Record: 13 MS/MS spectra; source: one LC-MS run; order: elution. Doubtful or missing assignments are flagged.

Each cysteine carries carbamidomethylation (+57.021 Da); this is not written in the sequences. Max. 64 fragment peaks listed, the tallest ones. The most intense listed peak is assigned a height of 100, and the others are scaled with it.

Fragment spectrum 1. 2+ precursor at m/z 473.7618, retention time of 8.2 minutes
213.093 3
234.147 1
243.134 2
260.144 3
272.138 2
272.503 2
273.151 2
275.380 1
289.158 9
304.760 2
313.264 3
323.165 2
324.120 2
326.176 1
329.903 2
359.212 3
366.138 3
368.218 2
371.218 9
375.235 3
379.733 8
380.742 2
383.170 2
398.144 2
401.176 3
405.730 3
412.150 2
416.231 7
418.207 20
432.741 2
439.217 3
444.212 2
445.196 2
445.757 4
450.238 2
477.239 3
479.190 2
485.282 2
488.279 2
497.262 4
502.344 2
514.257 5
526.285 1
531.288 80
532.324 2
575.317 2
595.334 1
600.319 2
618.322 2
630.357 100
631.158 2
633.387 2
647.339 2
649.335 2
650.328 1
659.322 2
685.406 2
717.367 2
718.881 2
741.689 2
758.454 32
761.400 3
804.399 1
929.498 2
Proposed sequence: GMKVIENR
Chance of being right: 0.99
Fragment ions: 243.134 = internal IE, 260.144 = internal MK, 272.138 = y2-NH3, 289.158 = y2, 359.212 = internal MKV, 371.218 = y6-NH3^2, 379.733 = y6^2, 401.176 = y3-NH3, 416.231 = b4, 418.207 = y3, 514.257 = y4-NH3, 531.288 = y4, 630.357 = y5, 758.454 = y6

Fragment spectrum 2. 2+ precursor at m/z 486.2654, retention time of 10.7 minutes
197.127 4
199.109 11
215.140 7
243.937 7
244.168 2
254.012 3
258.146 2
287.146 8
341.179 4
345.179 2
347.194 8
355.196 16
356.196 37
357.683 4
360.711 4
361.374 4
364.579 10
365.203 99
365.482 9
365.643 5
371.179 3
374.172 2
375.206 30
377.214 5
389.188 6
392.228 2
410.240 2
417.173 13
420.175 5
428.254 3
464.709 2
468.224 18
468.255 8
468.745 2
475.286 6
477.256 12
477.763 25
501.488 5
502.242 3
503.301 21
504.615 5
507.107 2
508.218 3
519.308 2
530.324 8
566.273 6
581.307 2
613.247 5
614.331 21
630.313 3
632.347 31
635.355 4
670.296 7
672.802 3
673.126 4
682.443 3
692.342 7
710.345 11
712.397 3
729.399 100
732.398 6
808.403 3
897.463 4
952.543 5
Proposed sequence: ELPEKMPK
Chance of being right: 0.99
Fragment ions: 215.140 = a2, 244.168 = y2, 258.146 = internal EK, 355.196 = internal PEK, 356.196 = y6-H2O^2, 365.203 = y6^2, 371.179 = internal EKM-H2O, 375.206 = y3, 389.188 = internal EKM, 477.256 = prec-H2O^2, 503.301 = y4, 614.331 = y5-H2O, 632.347 = y5, 710.345 = b6-H2O, 729.399 = y6, 808.403 = b7-NH3

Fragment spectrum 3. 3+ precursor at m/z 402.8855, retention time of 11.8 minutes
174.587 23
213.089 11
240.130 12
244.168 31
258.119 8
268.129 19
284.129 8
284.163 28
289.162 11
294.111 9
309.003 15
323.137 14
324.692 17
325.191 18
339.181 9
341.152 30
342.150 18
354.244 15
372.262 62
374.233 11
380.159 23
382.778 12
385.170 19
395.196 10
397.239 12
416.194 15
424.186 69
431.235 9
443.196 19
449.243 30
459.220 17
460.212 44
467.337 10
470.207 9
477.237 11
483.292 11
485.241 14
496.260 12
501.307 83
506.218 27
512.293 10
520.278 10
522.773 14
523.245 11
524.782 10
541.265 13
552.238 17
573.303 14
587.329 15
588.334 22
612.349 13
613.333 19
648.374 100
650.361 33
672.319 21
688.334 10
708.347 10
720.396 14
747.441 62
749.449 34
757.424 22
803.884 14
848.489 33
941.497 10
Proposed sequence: TGAETVFEKPK
Chance of being right: 0.99
Fragment ions: 244.168 = y2, 324.692 = y5^2, 341.152 = b4-H2O, 372.262 = y3, 460.212 = b5, 477.237 = internal ETVF, 483.292 = y4-H2O, 501.307 = y4, 524.782 = y9^2, 541.265 = b6-H2O, 648.374 = y5, 688.334 = b7-H2O, 747.441 = y6, 848.489 = y7

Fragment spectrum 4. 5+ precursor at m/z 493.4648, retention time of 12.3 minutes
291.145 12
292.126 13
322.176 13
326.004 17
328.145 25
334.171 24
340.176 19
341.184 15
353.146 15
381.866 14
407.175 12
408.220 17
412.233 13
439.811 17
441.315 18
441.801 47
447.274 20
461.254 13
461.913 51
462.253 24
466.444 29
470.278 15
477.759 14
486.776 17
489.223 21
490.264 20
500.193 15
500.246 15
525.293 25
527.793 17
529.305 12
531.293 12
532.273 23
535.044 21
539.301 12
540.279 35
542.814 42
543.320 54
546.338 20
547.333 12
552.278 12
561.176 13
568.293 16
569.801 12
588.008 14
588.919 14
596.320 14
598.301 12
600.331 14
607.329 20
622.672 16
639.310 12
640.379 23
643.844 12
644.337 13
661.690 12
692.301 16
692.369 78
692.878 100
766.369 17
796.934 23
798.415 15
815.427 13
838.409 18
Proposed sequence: TPEGSKSPAPKPSDLRPGDVSGKR
Chance of being right: 0.90
Fragment ions: 322.176 = y6-H2O^2, 328.145 = b3, 408.220 = y8^2, 447.274 = y4, 461.913 = y13^3, 477.759 = y9-NH3^2, 529.305 = y5-NH3, 532.273 = b11-NH3^2, 542.814 = y10^2, 543.320 = y10^2 iso1, 546.338 = y5, 600.331 = y11^2, 643.844 = y12^2, 644.337 = y6-NH3, 692.369 = y13^2, 766.369 = b8-H2O, 798.415 = y8-NH3, 815.427 = y8, 838.409 = b9-NH3

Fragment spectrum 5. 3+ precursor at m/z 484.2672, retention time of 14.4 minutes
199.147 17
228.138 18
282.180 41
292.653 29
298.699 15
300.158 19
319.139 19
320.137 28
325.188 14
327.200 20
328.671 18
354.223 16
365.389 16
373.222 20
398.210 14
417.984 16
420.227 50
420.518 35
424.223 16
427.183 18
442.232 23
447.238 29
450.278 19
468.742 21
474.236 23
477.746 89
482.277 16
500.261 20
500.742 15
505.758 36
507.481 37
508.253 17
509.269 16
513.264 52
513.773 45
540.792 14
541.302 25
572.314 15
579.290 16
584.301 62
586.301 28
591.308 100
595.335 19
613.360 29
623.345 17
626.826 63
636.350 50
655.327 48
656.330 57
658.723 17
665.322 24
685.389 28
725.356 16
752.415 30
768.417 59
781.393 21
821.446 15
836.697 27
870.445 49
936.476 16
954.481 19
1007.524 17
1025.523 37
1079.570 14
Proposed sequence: VVAGVASALAHRYH
Chance of being right: 0.90
Fragment ions: 319.139 = y2, 327.200 = b4, 468.742 = y8-H2O^2, 477.746 = y8^2, 513.264 = y9^2, 591.308 = y11^2, 626.826 = y12^2, 936.476 = y8-H2O, 954.481 = y8, 1025.523 = y9

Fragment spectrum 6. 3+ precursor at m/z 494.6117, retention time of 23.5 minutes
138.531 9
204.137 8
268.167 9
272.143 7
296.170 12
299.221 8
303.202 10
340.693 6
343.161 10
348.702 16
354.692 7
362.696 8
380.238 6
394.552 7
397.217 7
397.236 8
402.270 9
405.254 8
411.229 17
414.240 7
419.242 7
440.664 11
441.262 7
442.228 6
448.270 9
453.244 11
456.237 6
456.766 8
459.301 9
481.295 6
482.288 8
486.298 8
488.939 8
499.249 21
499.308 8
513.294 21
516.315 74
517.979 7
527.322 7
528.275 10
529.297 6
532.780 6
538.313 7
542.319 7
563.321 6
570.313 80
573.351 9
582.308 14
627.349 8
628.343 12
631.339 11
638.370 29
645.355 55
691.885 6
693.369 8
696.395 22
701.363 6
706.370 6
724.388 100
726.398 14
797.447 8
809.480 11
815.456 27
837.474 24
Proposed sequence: VRAWGPGLEGGVVGK
Chance of being right: 0.99
Fragment ions: 204.137 = y2, 268.167 = internal PGL, 299.221 = a3, 303.202 = y3, 343.161 = internal EGGV, 362.696 = b7^2, 402.270 = y4, 419.242 = b8^2, 456.766 = y10^2, 459.301 = y5, 488.939 = prec-NH3^3, 513.294 = b4, 516.315 = y6, 542.319 = a5, 570.313 = b5, 627.349 = y7-H2O, 631.339 = b13-NH3^2, 645.355 = y7, 691.885 = y14^2, 696.395 = a7, 706.370 = b7-H2O, 724.388 = b7, 797.447 = y9-H2O, 809.480 = a8, 815.456 = y9, 837.474 = b8

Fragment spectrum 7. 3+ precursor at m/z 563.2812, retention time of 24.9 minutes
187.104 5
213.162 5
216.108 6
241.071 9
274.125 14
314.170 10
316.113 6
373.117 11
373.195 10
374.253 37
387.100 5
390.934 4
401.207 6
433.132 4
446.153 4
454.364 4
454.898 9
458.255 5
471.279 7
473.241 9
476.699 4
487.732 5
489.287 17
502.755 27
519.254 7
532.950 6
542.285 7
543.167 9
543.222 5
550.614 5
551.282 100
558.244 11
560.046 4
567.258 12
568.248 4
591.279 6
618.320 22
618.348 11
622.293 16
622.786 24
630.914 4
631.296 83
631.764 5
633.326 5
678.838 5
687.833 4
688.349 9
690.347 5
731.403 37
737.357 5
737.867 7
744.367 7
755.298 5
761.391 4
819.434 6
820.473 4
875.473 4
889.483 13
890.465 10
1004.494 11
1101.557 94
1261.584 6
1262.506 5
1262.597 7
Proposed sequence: DVVICPDASLEDARK
Chance of being right: 0.99
Fragment ions: 213.162 = internal VI, 314.170 = b3, 316.113 = internal EDA, 373.117 = internal CPD, 374.253 = y3, 401.207 = y7-NH3^2, 489.287 = y4, 502.755 = y9^2, 542.285 = y10-H2O^2, 551.282 = y10^2, 618.320 = y5, 622.293 = y11-H2O^2, 622.786 = y11-NH3^2, 631.296 = y11^2, 678.838 = y12-H2O^2, 687.833 = y12^2, 731.403 = y6, 889.483 = y8, 1004.494 = y9, 1101.557 = y10, 1261.584 = y11, 1262.597 = y11 iso1

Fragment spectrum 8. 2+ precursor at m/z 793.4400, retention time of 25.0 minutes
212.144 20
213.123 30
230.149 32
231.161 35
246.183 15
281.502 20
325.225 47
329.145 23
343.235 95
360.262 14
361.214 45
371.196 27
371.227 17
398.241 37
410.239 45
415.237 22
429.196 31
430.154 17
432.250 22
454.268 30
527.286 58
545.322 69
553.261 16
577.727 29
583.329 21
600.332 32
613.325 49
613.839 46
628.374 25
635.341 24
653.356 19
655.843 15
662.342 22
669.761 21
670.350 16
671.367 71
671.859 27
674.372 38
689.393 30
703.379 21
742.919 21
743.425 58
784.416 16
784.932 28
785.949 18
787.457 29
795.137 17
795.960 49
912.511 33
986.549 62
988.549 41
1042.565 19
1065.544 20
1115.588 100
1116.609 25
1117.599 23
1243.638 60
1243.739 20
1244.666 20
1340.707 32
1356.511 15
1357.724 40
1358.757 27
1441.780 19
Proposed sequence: TKLQEAQLELADVK
Chance of being right: 0.99
Fragment ions: 213.123 = b2-NH3, 230.149 = b2, 246.183 = y2, 325.225 = b3-H2O, 329.145 = internal QEA, 343.235 = b3, 361.214 = y3, 429.196 = internal ELAD, 432.250 = y4, 454.268 = b4-NH3, 545.322 = y5, 600.332 = b5, 613.325 = y11-H2O^2, 653.356 = b6-H2O, 662.342 = b12-NH3^2, 670.350 = y12-NH3^2, 671.367 = b6, 674.372 = y6, 742.919 = y13^2, 784.932 = prec-NH3^2, 787.457 = y7, 912.511 = b8, 986.549 = y9, 1115.588 = y10, 1243.638 = y11, 1340.707 = b12

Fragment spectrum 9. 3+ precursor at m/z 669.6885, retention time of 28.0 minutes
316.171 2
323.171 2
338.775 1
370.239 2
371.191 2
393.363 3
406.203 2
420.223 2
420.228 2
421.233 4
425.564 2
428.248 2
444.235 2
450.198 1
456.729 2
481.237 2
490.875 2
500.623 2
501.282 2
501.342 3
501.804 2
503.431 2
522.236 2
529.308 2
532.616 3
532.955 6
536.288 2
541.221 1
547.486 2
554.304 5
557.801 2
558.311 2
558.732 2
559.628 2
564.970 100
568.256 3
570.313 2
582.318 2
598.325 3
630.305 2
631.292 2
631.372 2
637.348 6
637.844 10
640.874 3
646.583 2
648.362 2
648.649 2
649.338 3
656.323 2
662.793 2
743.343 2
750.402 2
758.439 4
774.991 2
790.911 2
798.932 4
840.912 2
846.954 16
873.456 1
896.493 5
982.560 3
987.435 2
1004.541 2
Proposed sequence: SQVPPGPAPPLQFHPQGPR
Chance of being right: 0.60
Other candidates: none of these [0.40]
Fragment ions: 554.304 = y5, 564.970 = y16^3, 637.348 = y11^2, 846.954 = y16^2, 896.493 = y17^2

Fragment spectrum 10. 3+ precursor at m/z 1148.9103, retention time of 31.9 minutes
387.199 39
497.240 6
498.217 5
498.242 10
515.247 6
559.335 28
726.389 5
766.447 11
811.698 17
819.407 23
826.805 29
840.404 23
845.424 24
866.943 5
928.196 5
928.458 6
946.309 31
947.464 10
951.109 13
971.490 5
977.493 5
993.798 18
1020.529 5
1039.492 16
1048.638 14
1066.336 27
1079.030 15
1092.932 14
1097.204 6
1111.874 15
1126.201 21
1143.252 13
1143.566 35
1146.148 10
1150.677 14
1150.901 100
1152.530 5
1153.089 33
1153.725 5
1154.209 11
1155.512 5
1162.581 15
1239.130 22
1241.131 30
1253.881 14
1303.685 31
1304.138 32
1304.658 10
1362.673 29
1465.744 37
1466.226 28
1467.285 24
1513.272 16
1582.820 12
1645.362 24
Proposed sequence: LGTDQPLDQATISLQMGTNKGASQAGMTAPGTKR
Chance of being right: 0.60
Other candidates: none of these [0.40]
Fragment ions: 497.240 = b5-H2O, 498.217 = b5-NH3, 515.247 = b5, 840.404 = b8, 866.943 = y18^2, 971.490 = y10-H2O, 1039.492 = b10, 1143.252 = prec-NH3^3, 1153.089 = y23^2, 1239.130 = y25^2, 1465.744 = y29^2

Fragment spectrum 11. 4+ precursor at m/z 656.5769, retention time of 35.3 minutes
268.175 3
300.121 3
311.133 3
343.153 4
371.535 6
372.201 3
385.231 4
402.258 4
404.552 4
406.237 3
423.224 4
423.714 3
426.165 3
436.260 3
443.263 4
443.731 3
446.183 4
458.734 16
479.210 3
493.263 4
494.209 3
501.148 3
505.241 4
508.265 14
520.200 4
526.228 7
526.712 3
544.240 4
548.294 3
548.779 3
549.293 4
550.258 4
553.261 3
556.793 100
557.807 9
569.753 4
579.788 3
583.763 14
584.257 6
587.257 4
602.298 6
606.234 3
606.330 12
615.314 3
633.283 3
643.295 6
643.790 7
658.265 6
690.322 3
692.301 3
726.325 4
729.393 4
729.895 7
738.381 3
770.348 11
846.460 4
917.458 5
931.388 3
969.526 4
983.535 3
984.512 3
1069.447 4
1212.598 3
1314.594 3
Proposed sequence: FNEEHIPDSPFVVPVASPSGDARR
Chance of being right: 0.90
Fragment ions: 300.121 = internal PDS, 371.535 = y11^3, 385.231 = y3-NH3, 402.258 = y3, 404.552 = y12^3, 443.263 = internal PFVV, 458.734 = y9^2, 508.265 = y10^2, 520.200 = b4, 526.228 = b9-H2O^2, 526.712 = b9-NH3^2, 544.240 = internal PDSPF, 556.793 = y11^2, 583.763 = b10^2, 606.330 = y12^2, 729.393 = y14^2, 729.895 = y14^2 iso1, 770.348 = b6, 1069.447 = b9

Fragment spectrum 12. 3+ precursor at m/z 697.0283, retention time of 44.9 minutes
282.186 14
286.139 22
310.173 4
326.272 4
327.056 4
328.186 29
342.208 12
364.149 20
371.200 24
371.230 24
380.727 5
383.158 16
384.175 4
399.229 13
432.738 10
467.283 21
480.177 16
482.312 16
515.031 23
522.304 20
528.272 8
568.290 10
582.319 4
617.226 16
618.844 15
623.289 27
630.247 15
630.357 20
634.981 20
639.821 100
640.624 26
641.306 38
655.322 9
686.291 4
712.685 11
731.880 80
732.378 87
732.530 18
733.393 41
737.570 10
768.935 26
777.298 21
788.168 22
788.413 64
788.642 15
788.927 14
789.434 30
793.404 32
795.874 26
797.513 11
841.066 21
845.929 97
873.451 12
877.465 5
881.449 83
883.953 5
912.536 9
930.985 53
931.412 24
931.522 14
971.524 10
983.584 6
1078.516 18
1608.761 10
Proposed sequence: EVVADLALPMADGREFSLR
Chance of being right: 0.90
Fragment ions: 286.139 = internal VAD, 310.173 = b3-H2O, 328.186 = b3, 364.149 = internal EFS, 371.230 = a4, 399.229 = b4, 432.738 = y7^2, 522.304 = y4, 639.821 = y11^2, 731.880 = y13^2, 732.378 = y13^2 iso1, 788.413 = y14^2, 789.434 = y6-H2O, 845.929 = y15^2, 881.449 = y16^2, 930.985 = y17^2, 971.524 = y18-H2O^2

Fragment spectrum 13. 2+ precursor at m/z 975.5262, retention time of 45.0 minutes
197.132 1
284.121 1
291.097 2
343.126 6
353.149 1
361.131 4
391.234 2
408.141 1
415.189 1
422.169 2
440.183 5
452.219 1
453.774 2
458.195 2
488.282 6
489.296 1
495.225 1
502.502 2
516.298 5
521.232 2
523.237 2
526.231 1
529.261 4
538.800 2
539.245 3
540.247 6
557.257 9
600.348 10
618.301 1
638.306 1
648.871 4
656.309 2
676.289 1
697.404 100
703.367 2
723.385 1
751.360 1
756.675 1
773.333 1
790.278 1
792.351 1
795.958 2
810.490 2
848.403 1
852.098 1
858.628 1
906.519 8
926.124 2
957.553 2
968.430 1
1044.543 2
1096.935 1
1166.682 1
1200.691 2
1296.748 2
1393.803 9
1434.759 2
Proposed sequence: DASSPVPPPPVPPPVPPFR
Chance of being right: 0.90
Fragment ions: 343.126 = b4-H2O, 361.131 = b4, 391.234 = internal PVPP, 440.183 = b5-H2O, 458.195 = b5, 516.298 = y4, 529.261 = a6, 539.245 = b6-H2O, 557.257 = b6, 600.348 = y11^2, 648.871 = y12^2, 697.404 = y13^2, 751.360 = b8, 848.403 = b9, 906.519 = y8, 1044.543 = b11, 1296.748 = y12, 1393.803 = y13, 1434.759 = b15

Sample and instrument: The sample is from Ovis aries. Proteomic profiling of biodegradable small-diameter tissue-engineered vascular grafts explanted from the sheep carotid artery after long-term implantation, to find molecular signatures of graft remodelling or failure. Grafts are compared with intact contralateral carotid arteries from the same animals. Digestion enzyme: trypsin. The measurements were made on timsTOF Pro.